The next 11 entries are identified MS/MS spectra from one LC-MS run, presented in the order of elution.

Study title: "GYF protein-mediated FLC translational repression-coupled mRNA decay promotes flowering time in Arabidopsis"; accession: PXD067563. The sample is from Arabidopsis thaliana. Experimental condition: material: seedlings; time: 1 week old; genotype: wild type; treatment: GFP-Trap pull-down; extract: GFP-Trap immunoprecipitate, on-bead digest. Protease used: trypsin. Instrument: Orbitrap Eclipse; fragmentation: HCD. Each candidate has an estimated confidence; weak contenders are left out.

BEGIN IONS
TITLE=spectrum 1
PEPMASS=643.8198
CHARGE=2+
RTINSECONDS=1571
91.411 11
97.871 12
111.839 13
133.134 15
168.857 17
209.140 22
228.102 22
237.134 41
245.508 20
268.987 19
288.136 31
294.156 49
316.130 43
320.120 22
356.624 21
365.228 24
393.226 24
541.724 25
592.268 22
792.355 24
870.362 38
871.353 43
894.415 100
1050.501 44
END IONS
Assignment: VHGVPMSTATMR
Probability correct: 0.90
Lower-ranked matches: none close
Calculated mass: 1285.6271 Da
Bonds covered: 3 of 11
Peak identities: y8 894.415 | y10 +GV 1050.501 | b2 +VH 237.134 | b3 +G 294.156 | b4 +V 393.226 | a2 209.140 | a4 365.228 | internal-PMS 316.130

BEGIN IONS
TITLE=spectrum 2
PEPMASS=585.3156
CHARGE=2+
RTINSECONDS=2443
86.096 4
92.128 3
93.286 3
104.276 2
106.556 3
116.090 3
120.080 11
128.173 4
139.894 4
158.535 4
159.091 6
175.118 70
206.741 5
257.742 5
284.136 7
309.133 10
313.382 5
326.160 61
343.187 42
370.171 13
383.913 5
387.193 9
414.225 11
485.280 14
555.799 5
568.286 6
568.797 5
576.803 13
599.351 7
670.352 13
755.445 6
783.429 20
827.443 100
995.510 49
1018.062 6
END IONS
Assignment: WRPMVLPDR
Probability correct: 0.99
Lower-ranked matches: none close
Calculated mass: 1168.6175 Da
Bonds covered: 5 of 8
Peak identities: y1 +R 175.118 | y3 +PD 387.193 | y5 +VL 599.351 | y7 +PM 827.443 | y7(2+) 414.225 | b2 +WR 343.187 | b5 +PMV 670.352 | b6 +L 783.429 | b8 +PD 995.510 | y3-NH3 370.171 | b2-NH3 326.160 | prec-NH3(2+) 576.803 | immonium L/I 86.096 | immonium W 159.091

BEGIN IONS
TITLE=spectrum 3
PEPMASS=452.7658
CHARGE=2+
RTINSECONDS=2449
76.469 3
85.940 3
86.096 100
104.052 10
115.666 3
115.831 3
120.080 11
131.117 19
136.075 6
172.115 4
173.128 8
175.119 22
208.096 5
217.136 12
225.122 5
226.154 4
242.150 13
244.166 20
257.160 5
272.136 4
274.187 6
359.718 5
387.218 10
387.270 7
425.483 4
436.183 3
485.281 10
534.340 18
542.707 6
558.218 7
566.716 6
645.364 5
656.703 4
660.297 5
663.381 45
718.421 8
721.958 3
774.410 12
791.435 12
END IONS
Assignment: LQEFLVR
Probability correct: 0.99
Lower-ranked matches: none close
Calculated mass: 903.5178 Da
Bonds covered: 6 of 6
Peak identities: y1 +R 175.119 | y2 +V 274.187 | y3 +L 387.270 | y4 +F 534.340 | y5 +E 663.381 | y6 +Q 791.435 | b2 +LQ 242.150 | y2-NH3 257.160 | y5-H2O 645.364 | y6-NH3 774.410 | y6-H2O(2+) 387.218 | b2-NH3 225.122 | immonium L/I 86.096 | immonium F 120.080

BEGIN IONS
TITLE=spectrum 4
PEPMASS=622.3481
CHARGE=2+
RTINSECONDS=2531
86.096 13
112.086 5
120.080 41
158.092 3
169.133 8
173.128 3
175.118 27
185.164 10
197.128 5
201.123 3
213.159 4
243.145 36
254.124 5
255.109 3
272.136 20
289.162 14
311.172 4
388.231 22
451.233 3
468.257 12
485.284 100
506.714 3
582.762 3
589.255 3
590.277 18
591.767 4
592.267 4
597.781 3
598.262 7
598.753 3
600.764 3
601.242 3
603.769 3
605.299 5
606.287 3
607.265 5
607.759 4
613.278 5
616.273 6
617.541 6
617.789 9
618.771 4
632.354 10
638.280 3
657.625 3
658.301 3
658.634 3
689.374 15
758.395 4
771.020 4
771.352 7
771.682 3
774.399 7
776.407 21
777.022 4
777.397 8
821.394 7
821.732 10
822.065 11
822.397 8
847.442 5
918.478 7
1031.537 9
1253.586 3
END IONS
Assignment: LVSGIALPSGSDK
Probability correct: 0.90
Lower-ranked matches: none close
Calculated mass: 1242.6820 Da
Bonds covered: 3 of 12
Peak identities: y6 590.277 | y8 +AL 774.399 | y11 +SGI 1031.537 | b2 +LV 213.159 | a2 185.164 | immonium L/I 86.096

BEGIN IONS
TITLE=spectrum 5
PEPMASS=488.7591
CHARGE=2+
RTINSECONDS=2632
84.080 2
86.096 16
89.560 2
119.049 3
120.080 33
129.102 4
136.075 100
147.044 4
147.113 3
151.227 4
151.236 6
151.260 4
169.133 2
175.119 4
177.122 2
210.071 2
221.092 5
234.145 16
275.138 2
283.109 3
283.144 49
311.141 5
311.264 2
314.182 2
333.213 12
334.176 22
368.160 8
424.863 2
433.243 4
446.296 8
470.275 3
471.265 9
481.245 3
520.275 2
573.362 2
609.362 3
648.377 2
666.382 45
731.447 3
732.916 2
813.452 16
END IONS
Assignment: YFGYLVSK
Probability correct: 0.99
Lower-ranked matches: none close
Calculated mass: 975.5066 Da
Bonds covered: 7 of 7
Peak identities: y1 +K 147.113 | y2 +S 234.145 | y3 +V 333.213 | y4 +L 446.296 | y5 +Y 609.362 | y6 +G 666.382 | y7 +F 813.452 | b2 +YF 311.141 | b3 +G 368.160 | y1-H2O 129.102 | y6-H2O 648.377 | a2 283.144 | internal-GY 221.092 | internal-GYL 334.176 | internal-GYLV 433.243 | internal-FGYL 481.245 | immonium K-NH3 84.080 | immonium L/I 86.096 | immonium F 120.080 | immonium Y 136.075

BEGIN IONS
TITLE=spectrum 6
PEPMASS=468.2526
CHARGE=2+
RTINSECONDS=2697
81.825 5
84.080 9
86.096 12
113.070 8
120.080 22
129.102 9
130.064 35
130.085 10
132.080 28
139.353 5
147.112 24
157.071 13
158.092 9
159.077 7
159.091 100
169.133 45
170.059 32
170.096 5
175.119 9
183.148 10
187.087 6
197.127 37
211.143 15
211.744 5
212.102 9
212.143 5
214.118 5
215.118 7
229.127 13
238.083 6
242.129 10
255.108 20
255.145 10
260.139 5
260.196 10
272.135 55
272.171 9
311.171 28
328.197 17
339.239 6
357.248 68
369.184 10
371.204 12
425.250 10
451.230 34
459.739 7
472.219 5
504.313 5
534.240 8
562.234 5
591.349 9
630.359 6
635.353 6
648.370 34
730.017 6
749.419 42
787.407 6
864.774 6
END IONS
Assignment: WTGSFPLK
Probability correct: 0.99
Lower-ranked matches: none close
Calculated mass: 934.4913 Da
Bonds covered: 7 of 7
Peak identities: y1 +K 147.112 | y2 +L 260.196 | y3 +P 357.248 | y4 +F 504.313 | y5 +S 591.349 | y6 +G 648.370 | y7 +T 749.419 | y1-H2O 129.102 | y1-NH3 130.085 | y3-H2O 339.239 | y6-H2O 630.359 | a2 260.139 | prec-NH3(2+) 459.739 | immonium K-NH3 84.080 | immonium L/I 86.096 | immonium F 120.080 | immonium W 159.091

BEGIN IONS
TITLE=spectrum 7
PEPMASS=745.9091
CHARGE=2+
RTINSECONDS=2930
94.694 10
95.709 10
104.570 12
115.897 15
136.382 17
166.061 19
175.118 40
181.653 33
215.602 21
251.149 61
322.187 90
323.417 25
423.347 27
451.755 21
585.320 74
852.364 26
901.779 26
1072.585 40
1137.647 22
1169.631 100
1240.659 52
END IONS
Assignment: IHAPPETVWSVVR
Probability correct: 0.90
Lower-ranked matches: none close
Calculated mass: 1489.8041 Da
Bonds covered: 4 of 12
Peak identities: y1 +R 175.118 | y9 1072.585 | y10 +P 1169.631 | y10(2+) 585.320 | y11 +A 1240.659 | b2 +IH 251.149 | b3 +A 322.187

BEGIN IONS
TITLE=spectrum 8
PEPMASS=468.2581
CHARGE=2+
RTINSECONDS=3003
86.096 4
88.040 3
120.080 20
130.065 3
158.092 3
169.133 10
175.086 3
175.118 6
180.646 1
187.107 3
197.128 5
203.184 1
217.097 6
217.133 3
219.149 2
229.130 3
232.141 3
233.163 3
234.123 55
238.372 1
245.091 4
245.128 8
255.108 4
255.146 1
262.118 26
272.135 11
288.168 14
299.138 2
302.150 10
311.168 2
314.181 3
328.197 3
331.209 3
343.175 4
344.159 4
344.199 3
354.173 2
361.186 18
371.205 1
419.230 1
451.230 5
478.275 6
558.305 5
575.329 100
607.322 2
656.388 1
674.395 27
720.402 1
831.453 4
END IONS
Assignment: NFVPFVGR
Probability correct: 0.99
Lower-ranked matches: none close
Calculated mass: 934.5025 Da
Bonds covered: 6 of 7
Peak identities: y1 +R 175.118 | y2 +G 232.141 | y3 +V 331.209 | y4 +F 478.275 | y5 +P 575.329 | y5(2+) 288.168 | y6 +V 674.395 | b2 +NF 262.118 | b3 +V 361.186 | y1-NH3 158.092 | y3-NH3 314.181 | y5-NH3 558.305 | b2-NH3 245.091 | b3-H2O 343.175 | b3-NH3 344.159 | a2 234.123 | internal-VP-CO 169.133 | internal-VP 197.128 | internal-PF-CO 217.133 | internal-PF 245.128 | internal-FVP 344.199 | immonium F 120.080

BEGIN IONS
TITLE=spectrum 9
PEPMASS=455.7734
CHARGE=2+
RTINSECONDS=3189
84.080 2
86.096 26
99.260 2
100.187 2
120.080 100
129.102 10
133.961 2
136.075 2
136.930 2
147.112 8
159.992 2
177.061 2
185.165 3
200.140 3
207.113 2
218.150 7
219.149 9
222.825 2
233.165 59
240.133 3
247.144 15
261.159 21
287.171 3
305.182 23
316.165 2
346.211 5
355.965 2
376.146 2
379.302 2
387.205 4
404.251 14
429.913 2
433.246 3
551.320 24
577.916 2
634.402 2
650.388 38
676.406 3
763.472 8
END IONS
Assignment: FLVFVSAK
Probability correct: 0.99
Lower-ranked matches: none close
Calculated mass: 909.5324 Da
Bonds covered: 7 of 7
Peak identities: y1 +K 147.112 | y2 +A 218.150 | y3 +S 305.182 | y4 +V 404.251 | y5 +F 551.320 | y6 +V 650.388 | y7 +L 763.472 | b2 +FL 261.159 | y1-H2O 129.102 | y2-H2O 200.140 | y3-H2O 287.171 | a2 233.165 | internal-VF-CO 219.149 | internal-VF 247.144 | internal-VFV 346.211 | internal-VFVS 433.246 | immonium K-NH3 84.080 | immonium L/I 86.096 | immonium F 120.080

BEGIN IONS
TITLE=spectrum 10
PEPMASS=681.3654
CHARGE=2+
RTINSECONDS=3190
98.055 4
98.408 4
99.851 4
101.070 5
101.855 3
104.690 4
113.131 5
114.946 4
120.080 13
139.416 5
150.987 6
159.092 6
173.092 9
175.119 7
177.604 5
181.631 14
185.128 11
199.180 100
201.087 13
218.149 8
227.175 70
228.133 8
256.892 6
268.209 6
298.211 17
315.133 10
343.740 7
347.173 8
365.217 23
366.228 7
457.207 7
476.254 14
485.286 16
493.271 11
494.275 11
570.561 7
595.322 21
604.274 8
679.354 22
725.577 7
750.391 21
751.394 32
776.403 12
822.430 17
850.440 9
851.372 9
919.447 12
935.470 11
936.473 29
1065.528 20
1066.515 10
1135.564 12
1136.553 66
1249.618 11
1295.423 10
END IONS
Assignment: ILAENAAWQFAK
Probability correct: 0.99
Lower-ranked matches: none close
Calculated mass: 1360.7139 Da
Bonds covered: 8 of 11
Peak identities: y2 +AK 218.149 | y3 +F 365.217 | y4 +Q 493.271 | y5 +W 679.354 | y6 +A 750.391 | y8 +NA 935.470 | b2 +IL 227.175 | b3 +A 298.211 | y4-NH3 476.254 | a2 199.180 | internal-AE-CO 173.092 | internal-LA 185.128 | internal-AE 201.087 | internal-QFA 347.173 | immonium Q 101.070 | immonium F 120.080 | immonium W 159.092

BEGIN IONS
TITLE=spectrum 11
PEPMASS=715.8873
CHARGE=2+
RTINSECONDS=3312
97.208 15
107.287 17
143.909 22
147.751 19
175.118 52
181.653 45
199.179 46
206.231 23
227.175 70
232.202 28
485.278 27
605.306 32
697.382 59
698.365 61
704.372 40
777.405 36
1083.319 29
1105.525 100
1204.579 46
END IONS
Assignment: LLVGNTEVGIEMR
Probability correct: 0.90
Lower-ranked matches: none close
Calculated mass: 1429.7599 Da
Bonds covered: 5 of 12
Peak identities: y1 +R 175.118 | y5 605.306 | y6 +V 704.372 | y10 1105.525 | b2 +LL 227.175 | a2 199.179